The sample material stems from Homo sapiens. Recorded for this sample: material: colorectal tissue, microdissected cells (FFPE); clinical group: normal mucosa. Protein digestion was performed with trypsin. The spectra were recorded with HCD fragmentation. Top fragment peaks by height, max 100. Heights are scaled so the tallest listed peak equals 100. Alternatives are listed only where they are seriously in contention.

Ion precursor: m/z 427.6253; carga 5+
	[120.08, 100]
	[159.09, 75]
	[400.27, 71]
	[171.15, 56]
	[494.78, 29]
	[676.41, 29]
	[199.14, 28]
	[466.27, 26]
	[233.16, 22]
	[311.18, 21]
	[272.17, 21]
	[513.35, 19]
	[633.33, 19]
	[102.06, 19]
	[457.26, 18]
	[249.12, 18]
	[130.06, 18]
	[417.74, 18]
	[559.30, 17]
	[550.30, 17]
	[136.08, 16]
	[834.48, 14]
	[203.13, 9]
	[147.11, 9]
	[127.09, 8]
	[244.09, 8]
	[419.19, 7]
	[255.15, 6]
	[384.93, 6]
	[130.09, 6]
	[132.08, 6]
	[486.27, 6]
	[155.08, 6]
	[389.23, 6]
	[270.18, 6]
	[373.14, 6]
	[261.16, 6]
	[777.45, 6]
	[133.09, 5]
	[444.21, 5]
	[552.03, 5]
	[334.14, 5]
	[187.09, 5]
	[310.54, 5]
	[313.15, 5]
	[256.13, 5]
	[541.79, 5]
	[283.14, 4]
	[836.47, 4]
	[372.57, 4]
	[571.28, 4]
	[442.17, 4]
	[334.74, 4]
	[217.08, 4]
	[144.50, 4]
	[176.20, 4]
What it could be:
1. VVAGDEWLFEGPGTYIPRK - very high
Mods: none | Molecular formula: C100H148N24O28 | Monoisotopic mass: 2133.0895 Da | Mass error: +0.3 ppm | Source protein: Major vault protein (MVP, Q14764) | Position in protein: 137-155 | Species: Homo sapiens | Order not shown by the fragments: G4-E6, W7-F9, P17-R18
Fragment ions: y1 at 147.11, y3 at 400.27, y4 at 513.35, y5 at 676.41, y6²⁺ at 389.23, y7 at 834.48, y7²⁺ at 417.74, y8²⁺ at 466.27, y8³⁺ at 311.18, y9²⁺ at 494.78, y10²⁺ at 559.30, b2 at 199.14, b3 at 270.18, b6 at 571.28, y1-NH3 at 130.09, y8-H2O²⁺ at 457.26, y9-NH3²⁺ at 486.27, y10-H2O²⁺ at 550.30, a2 at 171.15, int. GP-CO at 127.09, int. GP at 155.08, int. AGD at 244.09, int. PGT at 256.13, int. GPGT at 313.15, int. FEG at 334.14, int. AGDE at 373.14, int. PGTY at 419.19, imm. E at 102.06, imm. F at 120.08, imm. Y at 136.08, imm. W at 159.09